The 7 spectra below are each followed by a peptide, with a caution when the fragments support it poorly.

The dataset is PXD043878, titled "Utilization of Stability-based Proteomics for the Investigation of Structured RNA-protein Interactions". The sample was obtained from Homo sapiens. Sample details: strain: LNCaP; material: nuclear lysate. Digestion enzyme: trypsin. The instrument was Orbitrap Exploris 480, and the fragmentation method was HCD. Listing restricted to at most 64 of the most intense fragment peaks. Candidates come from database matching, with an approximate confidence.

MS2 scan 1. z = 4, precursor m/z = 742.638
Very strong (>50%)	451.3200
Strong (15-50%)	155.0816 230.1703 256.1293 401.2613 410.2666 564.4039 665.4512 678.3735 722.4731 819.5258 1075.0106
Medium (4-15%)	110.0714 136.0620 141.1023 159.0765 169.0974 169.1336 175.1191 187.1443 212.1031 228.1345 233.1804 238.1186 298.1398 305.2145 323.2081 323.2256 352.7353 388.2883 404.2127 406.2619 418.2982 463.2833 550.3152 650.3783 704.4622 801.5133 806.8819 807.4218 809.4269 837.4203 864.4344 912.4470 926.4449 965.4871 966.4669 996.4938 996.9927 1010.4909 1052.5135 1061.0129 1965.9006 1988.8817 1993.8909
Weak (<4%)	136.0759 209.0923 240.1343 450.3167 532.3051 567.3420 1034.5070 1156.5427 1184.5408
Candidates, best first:
1. (+304.21)-TGSQEGTSMEGSRPAAPAEPGTLK(+304.21), probability 99%
Cleavages seen: 16 of 23
Organism: Homo sapiens
Order not fixed by the main ion series: M9-R13, P14-A16, P17-A18
Ions assigned:
y_1	451.32
y_2	564.40
y_3	665.45
y_4	722.47
y_5	819.53
y_5^2	410.27
b_1	406.26
b_2	463.28
b_3	550.32
b_4	678.37
b_5	807.42
b_6	864.43
b_7	965.49
b_8	1052.51
b_13^2	806.88
b_16^2	926.44
b_18^2	1010.49
b_19^2	1075.01
y_4-H2O	704.46
y_4-H2O^2	352.74
y_5-H2O	801.51
y_5-H2O^2	401.26
b_3-H2O	532.31
b_8-H2O	1034.51
b_17-NH3^2	966.47
a_4	650.38
internal PA-CO	141.10
internal PG	155.08
internal GT	159.08
internal PA	169.10
internal PGT-H2O	238.12
internal PAA	240.13
internal PGT	256.13
internal PAE	298.14
intact tag	305.21

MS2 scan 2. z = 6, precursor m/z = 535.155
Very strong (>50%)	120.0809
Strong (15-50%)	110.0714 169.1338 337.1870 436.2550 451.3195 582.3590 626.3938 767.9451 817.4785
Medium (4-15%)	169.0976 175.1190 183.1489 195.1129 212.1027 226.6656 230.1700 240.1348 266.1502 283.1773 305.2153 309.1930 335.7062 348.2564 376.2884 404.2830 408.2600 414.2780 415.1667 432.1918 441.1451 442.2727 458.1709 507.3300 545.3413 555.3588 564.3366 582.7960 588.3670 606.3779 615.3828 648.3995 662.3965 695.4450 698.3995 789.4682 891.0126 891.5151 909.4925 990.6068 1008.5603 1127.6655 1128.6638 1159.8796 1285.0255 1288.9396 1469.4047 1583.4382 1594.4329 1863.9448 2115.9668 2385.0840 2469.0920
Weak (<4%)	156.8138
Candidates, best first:
1. (+304.21)-HLAPPGLHPVPGGVFPVPPAAVVLMK(+304.21), probability 99%
Cleavages seen: 13 of 25
Organism: Homo sapiens
Order not fixed by the main ion series: P4-L7, P9-V10, P11-G13, P16-V17, P18-V23
Ions assigned:
y_1	451.32
y_2	582.36
y_3	695.45
y_9^2	615.38
b_1	442.27
b_2	555.36
b_3	626.39
b_7	990.61
b_8	1127.67
b_8^2	564.34
b_10^2	662.40
b_13^2	767.95
b_14^2	817.48
b_15^2	891.01
a_1	414.28
internal AP	169.10
internal PP	195.11
internal PGG	212.10
internal PAA	240.13
internal APP	266.15
internal PPAA	337.19
internal PPAAV	436.26
imm(H)	110.07
imm(F)	120.08
intact tag	305.22
b_8 13C	1128.66

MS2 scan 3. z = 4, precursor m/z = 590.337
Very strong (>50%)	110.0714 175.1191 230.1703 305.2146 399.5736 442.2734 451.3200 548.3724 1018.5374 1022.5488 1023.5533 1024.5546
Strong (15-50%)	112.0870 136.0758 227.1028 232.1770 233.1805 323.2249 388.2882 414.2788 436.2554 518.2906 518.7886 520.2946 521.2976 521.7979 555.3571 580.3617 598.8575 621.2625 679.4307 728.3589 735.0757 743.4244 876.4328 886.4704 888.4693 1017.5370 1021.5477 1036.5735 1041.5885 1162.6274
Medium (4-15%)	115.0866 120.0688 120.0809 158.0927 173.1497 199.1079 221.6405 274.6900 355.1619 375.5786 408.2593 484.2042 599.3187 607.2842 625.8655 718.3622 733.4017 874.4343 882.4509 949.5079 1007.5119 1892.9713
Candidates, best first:
1. (+304.21)-MGRK(+304.21)DPEQEVEK(+304.21), probability 90%
Cleavages seen: 5 of 11
Organism: Homo sapiens
Order not fixed by the main ion series: G2-D5, P6-E9
Ions assigned:
y_1	451.32
y_2	580.36
y_3	679.43
y_7	1162.63
b_1	436.26
b_5^2	598.86
b_5^3	399.57
a_1	408.26
imm(R-NH3)	112.09
intact tag	305.21

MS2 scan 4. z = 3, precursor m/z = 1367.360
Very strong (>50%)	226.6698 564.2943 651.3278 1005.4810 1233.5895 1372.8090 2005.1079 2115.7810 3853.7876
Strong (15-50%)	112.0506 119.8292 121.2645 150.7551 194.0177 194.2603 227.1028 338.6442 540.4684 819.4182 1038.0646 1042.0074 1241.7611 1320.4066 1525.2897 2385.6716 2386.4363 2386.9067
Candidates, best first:
1. (+304.21)-GSDSPAADVEIEYVTEEPEIYEPNFIFFK(+304.21)R, probability 60%
Ions assigned:
y_8	1372.81
b_3	564.29
b_4	651.33
b_6	819.42
b_8	1005.48
b_10	1233.59

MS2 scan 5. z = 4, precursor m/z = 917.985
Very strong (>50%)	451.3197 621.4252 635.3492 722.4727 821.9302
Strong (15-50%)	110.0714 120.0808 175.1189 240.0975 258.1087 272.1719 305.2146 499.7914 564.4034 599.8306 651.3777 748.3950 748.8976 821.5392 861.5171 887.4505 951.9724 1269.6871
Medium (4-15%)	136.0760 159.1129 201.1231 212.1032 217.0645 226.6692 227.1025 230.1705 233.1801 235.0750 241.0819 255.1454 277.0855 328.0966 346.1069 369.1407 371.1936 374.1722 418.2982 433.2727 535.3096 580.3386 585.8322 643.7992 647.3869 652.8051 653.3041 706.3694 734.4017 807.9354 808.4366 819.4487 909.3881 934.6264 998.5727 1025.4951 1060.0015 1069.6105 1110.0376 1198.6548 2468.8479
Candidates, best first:
1. (+304.21)-QFAPIHAEAPEFMEM(+15.99)SVEQEILVTGIK(+304.21), probability 98%
Cleavages seen: 19 of 26
Organism: Homo sapiens
Order not fixed by the main ion series: P4-I5, P10-E11, S16-I21
Ions assigned:
y_1	451.32
y_2	564.40
y_3	621.43
y_4	722.47
y_5	821.54
y_6	934.63
b_1	433.27
b_2	580.34
b_3	651.38
b_5	861.52
b_6	998.57
b_6^2	499.79
b_7	1069.61
b_7^2	535.31
b_8	1198.65
b_8^2	599.83
b_9	1269.69
b_9^2	635.35
b_11^2	748.40
b_12^2	821.93
b_13^2	887.45
b_14^2	951.97
b_15^2	1025.50
b_16-H2O^2	1060.00
internal VT	201.12
internal M(+15.99)S-H2O	217.06
internal PE	227.10
internal M(+15.99)S	235.08
internal EQ-H2O	240.10
internal EQ	258.11
internal EM(+15.99)	277.09
internal QEI	371.19
internal PEF	374.17
imm(H)	110.07
imm(F)	120.08
intact tag	305.21
b_11^2 13C	748.90

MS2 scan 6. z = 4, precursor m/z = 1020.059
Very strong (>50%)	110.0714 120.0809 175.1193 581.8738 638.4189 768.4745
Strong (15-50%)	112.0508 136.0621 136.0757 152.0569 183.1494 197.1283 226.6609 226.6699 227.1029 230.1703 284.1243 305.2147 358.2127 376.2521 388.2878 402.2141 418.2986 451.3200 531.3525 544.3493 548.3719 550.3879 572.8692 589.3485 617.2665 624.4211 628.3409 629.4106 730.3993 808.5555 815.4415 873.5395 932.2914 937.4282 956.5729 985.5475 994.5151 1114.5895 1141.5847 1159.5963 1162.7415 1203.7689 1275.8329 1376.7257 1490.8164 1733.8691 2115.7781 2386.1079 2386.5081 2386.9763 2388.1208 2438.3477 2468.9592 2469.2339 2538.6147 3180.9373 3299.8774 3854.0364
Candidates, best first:
1. (+304.21)-AK(+304.21)GPVTIPYPLFQSHVEDLYVEGLPEGIPFR, probability 90%
Cleavages seen: 14 of 30
Organism: Homo sapiens
Order not fixed by the main ion series: G3-V5, P8-Y9, P10-L11, F12-V16, E17-L19, Y20-V21, G23-L24, P25-E26, G27-F30
Ions assigned:
y_1	175.12
y_5	589.35
y_7	815.44
y_9	985.55
y_10	1114.59
y_12	1376.73
y_15	1733.87
b_1	376.25
b_2	808.56
b_5^2	531.35
b_6	1162.74
b_6^2	581.87
b_7	1275.83
b_7^2	638.42
b_9^2	768.47
b_11^2	873.54
y_3-NH3	402.21
b_6-H2O^2	572.87
b_7-H2O^2	629.41
internal PV	197.13
internal PE	227.10
internal PEG	284.12
internal PLF	358.21
imm(H)	110.07
imm(F)	120.08
imm(Y)	136.08
intact tag	305.21

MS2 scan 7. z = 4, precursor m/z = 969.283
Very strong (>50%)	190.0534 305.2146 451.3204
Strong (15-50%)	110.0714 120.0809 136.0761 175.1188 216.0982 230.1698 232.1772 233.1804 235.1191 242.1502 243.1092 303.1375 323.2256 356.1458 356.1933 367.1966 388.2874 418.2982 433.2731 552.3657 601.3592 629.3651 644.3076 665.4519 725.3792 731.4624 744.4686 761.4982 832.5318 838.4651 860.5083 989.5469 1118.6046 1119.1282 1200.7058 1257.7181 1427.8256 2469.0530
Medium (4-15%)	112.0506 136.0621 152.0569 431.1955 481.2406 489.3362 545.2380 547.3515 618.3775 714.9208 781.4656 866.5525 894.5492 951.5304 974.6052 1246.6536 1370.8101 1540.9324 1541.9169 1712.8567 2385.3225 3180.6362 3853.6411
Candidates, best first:
1. (+42.01)-M(+15.99)LQNVTPHNK(+304.21)LPGEGNAGLLGLGPEAAAPGK(+304.21)R, probability 90%
Cleavages seen: 13 of 31
Organism: Homo sapiens
Order not fixed by the main ion series: T6-L20, P24-E25, P29-K31
Ions assigned:
y_1	175.12
y_4	761.50
y_5	832.53
y_7	974.61
y_9	1200.71
y_10	1257.72
y_10^2	629.37
y_11	1370.81
y_12	1427.83
b_1	190.05
b_2	303.14
b_3	431.20
b_4	545.24
b_5	644.31
y_4-NH3	744.47
b_3-CH4SO	367.20
b_4-CH4SO	481.24
internal AGL	242.15
internal GNA	243.11
internal LQN	356.19
internal PHNK(+304.21)	781.47
internal PHNK(+304.21)L	894.55
imm(H)	110.07
intact tag	305.21